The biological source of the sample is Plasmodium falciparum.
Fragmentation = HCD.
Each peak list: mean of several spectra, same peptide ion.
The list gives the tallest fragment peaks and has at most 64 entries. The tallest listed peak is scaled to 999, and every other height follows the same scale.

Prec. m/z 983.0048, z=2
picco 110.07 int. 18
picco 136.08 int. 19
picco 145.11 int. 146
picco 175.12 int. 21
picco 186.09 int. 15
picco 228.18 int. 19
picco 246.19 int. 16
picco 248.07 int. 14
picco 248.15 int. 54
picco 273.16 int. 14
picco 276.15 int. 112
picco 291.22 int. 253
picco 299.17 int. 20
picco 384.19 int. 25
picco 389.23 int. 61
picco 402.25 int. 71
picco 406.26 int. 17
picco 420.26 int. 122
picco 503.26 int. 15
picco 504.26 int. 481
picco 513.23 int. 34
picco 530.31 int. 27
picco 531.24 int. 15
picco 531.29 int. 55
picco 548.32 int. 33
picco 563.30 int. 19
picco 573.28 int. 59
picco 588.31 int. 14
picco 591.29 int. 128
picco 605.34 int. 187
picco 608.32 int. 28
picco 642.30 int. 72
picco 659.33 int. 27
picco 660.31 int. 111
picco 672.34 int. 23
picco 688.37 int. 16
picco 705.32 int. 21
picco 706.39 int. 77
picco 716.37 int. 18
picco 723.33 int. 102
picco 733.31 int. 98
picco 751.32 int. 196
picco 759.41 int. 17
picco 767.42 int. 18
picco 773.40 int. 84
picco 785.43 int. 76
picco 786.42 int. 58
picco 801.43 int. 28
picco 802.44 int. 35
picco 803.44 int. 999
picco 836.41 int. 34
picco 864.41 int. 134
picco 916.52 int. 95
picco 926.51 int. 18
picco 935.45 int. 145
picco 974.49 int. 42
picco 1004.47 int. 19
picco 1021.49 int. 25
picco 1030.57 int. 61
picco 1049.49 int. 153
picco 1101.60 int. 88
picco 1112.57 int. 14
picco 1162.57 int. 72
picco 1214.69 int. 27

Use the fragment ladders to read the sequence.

The precursor sits at m/z 983.0048 with charge 2+, so the neutral mass is 1963.995 Da.

y ions, from the C-terminus, starting at water plus a proton (19.018):
y1 291.22: +272.20 = K(+144.10)
y2 420.26: +129.04 = E
y3 548.32: +128.06 = Q
y4 605.34: +57.02 = G
y5 706.39: +101.05 = T
y6 803.44: +97.05 = P
y7 916.52: +113.08 = L/I
y8 1030.57: +114.05 = N
y9 1101.60: +71.03 = A
y10 1214.69: +113.09 = L/I
Going from the last y ion to the whole peptide (MH+): 750.31 = an unresolved gap

b ladder (N-terminus first), start = proton (1.007):
b1 276.15: +275.14 = M with the terminal +144.10
b2 389.23: +113.08 = L/I
b3 504.26: +115.03 = D
b4 591.29: +87.03 = S
b(n) 751.32: +160.03 = a gap that could be C + G
b(n) 864.41: +113.09 = L/I
b(n) 935.45: +71.04 = A
b(n) 1049.49: +114.04 = N
b(n) 1162.57: +113.08 = L/I

Result: [iTRAQ4plex]-MLDS(160.03 Da)LANLPTGQEK[iTRAQ4plex], incomplete where a mass is shown. Mass does not tell L from I, so L stands for either.

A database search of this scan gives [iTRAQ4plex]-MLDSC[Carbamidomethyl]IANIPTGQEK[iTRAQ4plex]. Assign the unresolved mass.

C[Carbamidomethyl] weighs 160.031, for the gap of 160.03.
Whole peptide: calculated 1963.995 Da, measured 1963.995.

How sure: 99%
Peak annotations: 145.11: cleaved tag, 186.09: int AN, 248.07: int SC[Carbamidomethyl], 248.15: a1, 276.15: b1, 291.22: y1, 299.17: int IAN, 384.19: int PTGQ, 389.23: b2, 402.25: y2-H2O, 420.26: y2, 504.26: b3, 513.23: int PTGQE, 530.31: y3-H2O, 531.29: y3-NH3, 548.32: y3, 563.30: a4, 573.28: b4-H2O, 588.31: y4-NH3, 591.29: b4, 605.34: y4, 688.37: y5-H2O, 706.39: y5, 723.33: a5, 733.31: b5-H2O, 751.32: b5, 785.43: y6-H2O, 786.42: y6-NH3, 803.44: y6, 836.41: a6, 864.41: b6, 916.52: y7, 935.45: b7, 974.49: parent-NH3 2+, 1021.49: a8, 1030.57: y8, 1049.49: b8, 1101.60: y9, 1162.57: b9, 1214.69: y10